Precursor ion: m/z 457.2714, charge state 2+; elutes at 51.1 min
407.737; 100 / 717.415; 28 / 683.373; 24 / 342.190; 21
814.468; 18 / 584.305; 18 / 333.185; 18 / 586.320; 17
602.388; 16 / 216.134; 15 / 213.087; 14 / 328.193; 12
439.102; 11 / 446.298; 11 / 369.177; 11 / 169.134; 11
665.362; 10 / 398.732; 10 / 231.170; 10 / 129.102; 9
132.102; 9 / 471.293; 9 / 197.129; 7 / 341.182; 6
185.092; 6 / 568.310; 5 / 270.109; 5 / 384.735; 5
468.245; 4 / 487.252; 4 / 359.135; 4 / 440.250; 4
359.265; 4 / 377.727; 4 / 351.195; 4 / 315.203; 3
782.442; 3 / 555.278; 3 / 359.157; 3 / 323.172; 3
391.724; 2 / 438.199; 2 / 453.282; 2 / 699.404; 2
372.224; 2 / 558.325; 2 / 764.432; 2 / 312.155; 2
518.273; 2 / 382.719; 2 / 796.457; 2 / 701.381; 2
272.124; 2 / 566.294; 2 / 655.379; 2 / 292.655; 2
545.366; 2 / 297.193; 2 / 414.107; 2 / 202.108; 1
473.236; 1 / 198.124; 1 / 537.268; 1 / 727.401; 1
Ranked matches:
1. VPDGVSKVL	confident, 99%
Modified residues: none; Chemical formula: C41H72N10O13; Precursor error: +0.2 ppm; Share of listed intensity explained: 80%; Bond coverage: 8 of 8; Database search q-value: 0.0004; Protein match: Apolipoprotein B-100 (APOB, P04114); Residues: 726-734; Measured neutral mass: 912.528 Da
Explained peaks:
| m/z | ion |
|---|---|
| 132.102 | y(1) |
| 169.134 | a(2) |
| 185.092 | internal PD-28 |
| 197.129 | b(2) |
| 198.124 | internal SK-18 |
| 213.087 | internal PD |
| 216.134 | internal SK |
| 231.170 | y(2) |
| 270.109 | internal PDG |
| 272.124 | internal DGV |
| 297.193 | internal VSK-18 |
| 312.155 | b(3) |
| 315.203 | internal VSK |
| 333.185 | b(7)-18^2+ |
| 341.182 | a(4) |
| 342.190 | b(7)^2+ |
| 359.157 | internal DGVS |
| 359.265 | y(3) |
| 369.177 | b(4) |
| 372.224 | internal GVSK |
| 382.719 | b(8)-18^2+ |
| 391.724 | b(8)^2+ |
| 398.732 | y(8)-18^2+ |
| 407.737 | y(8)^2+ |
| 440.250 | a(5) |
| 446.298 | y(4) |
| 468.245 | b(5) |
| 537.268 | b(6)-18 |
| 545.366 | y(5) |
| 555.278 | b(6) |
| 584.305 | internal PDGVSK |
| 602.388 | y(6) |
| 655.379 | a(7) |
| 665.362 | b(7)-18 |
| 683.373 | b(7) |
| 699.404 | y(7)-18 |
| 717.415 | y(7) |
| 764.432 | b(8)-18 |
| 782.442 | b(8) |
| 796.457 | y(8)-18 |
| 814.468 | y(8) |

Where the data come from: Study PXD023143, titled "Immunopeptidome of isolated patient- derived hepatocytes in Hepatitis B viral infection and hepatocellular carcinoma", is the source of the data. Derived from Homo sapiens. Recorded for this sample: extract: HLA-I bound peptides (immunoprecipitation). No digest: the peptides were measured without adding a protease. Peptides were fragmented with HCD and the spectra were recorded on Orbitrap Fusion Lumos.